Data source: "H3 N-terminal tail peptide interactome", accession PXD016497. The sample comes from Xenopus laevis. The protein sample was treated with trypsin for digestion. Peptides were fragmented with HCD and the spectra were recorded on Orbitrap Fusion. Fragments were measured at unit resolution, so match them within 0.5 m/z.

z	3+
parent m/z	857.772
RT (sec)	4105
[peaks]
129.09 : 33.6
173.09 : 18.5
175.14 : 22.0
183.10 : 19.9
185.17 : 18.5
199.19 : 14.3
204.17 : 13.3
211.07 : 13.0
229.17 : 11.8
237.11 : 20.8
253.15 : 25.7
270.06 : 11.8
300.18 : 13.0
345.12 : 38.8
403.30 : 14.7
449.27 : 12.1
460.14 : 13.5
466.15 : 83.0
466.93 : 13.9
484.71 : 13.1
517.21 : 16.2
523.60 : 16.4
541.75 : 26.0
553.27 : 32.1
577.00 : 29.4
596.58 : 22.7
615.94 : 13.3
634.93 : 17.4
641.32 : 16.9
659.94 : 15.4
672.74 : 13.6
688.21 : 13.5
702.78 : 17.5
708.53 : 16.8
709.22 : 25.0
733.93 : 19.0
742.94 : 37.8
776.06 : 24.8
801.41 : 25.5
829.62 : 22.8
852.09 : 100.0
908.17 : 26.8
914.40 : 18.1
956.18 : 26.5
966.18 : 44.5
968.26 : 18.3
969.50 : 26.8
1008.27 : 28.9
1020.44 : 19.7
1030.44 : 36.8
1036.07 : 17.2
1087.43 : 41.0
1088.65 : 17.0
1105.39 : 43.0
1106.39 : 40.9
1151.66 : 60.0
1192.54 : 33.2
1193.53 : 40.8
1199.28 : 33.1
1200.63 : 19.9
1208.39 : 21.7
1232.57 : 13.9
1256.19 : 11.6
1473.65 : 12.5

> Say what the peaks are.
175.14 (y1); 237.11 (y4++); 345.12 (y6++); 466.15 (y8++); 709.22 (y12++); 966.18 (y17++); 1030.44 (y18++); 1087.43 (y19++); 1151.66 (y20++); 270.06 (b2); 641.32 (b5); 969.50 (b8); 634.93 (b11++); 1199.28 (b21++); 229.17 (y2-NH3); 300.18 (y3-NH3); 801.41 (y7-NH3); 253.15 (b2-NH3); 852.09 (parent-H2O+++)

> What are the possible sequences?
- IRELESQIGELQEDLESERAAR (0.99)

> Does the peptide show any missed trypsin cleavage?
2 (after R2 and R19).

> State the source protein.
Myosin-9 (myh9.L, O93522), residues 1106 to 1127; the same sequence is also encoded elsewhere (other genes: 2).

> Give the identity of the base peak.
That's parent-H2O+++ at m/z 852.09, in other words the whole peptide after loss of water.